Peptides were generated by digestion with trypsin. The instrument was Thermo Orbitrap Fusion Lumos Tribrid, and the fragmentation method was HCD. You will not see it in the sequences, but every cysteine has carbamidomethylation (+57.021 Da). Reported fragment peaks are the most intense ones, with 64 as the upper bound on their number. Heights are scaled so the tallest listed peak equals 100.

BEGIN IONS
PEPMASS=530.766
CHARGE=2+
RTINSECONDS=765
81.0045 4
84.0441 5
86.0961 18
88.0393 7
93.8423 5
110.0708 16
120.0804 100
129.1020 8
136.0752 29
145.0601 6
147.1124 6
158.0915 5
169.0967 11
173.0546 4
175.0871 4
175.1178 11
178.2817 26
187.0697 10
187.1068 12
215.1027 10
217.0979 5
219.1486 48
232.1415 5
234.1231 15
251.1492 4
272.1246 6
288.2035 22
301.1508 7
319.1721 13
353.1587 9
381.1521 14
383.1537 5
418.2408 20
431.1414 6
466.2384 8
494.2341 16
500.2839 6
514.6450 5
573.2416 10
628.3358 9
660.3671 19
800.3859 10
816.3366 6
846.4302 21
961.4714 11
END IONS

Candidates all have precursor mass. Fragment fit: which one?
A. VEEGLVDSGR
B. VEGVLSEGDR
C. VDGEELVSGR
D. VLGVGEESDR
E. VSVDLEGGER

C, VDGEELVSGR. The b and y ions that match come to 4 for A, 2 for B, 8 for C, 2 for D and 3 for E.

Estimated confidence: 0.99
Fragment assignments:
846.4302,y8
418.2408,y4
660.3671,y6
86.0961,imm L/I
319.1721,y3
187.1068,a2
175.1178,y1
215.1027,b2
88.0393,imm D
431.1414,int(DGEE)
272.1246,b3
158.0915,y1-NH3
232.1415,y2
84.0441,imm E-H2O
383.1537,b4-H2O